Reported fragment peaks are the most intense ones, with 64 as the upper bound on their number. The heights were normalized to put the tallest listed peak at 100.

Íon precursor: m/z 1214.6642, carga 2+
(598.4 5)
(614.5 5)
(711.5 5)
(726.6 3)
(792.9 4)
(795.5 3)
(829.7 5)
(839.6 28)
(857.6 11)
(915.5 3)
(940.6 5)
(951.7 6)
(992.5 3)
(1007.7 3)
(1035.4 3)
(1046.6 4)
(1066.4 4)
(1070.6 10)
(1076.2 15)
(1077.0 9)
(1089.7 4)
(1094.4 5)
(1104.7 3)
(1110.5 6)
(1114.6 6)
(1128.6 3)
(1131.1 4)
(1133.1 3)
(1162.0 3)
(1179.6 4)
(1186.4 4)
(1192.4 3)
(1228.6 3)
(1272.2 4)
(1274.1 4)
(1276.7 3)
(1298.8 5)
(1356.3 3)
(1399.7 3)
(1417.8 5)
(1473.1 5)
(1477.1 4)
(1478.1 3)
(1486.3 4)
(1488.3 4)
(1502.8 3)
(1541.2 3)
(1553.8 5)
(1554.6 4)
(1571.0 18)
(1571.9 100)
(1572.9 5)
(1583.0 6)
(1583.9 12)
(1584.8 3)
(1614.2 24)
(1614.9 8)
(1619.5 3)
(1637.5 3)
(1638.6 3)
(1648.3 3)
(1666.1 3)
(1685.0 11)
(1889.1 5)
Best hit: LQGLGAGFIPGTLNTEIYDSIIK[+8.0142]
How sure: highly likely
Runners-up: none
Calculated monoisotopic mass: 2427.3141 Da; Share of listed intensity explained: 43%; Bond coverage: 5 of 22; Species: Staphylococcus aureus; Order not shown by the fragments: L1-A6, G7-F8, P10-G11, T12-N14, T15-K23
Annotated peaks: 726.6 b8-H2O | 829.7 a9 | 839.6 b9-H2O | 857.6 b9 | 1089.7 y9 | 1298.8 y11-H2O | 1399.7 y12-H2O | 1417.8 y12 | 1553.8 y14-H2O | 1554.6 y14-H2O isotope | 1571.9 y14 | 1572.9 y14 isotope | 1666.1 b17-NH3 | 1685.0 y15 | 1889.1 y17

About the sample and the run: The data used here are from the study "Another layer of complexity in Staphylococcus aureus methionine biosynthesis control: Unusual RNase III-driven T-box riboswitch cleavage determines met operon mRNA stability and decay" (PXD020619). Sample origin: Staphylococcus aureus subsp. aureus str. Newman. enzyme=trypsin. Fragment ions were generated by CID. Fragment tolerance: 0.5 m/z.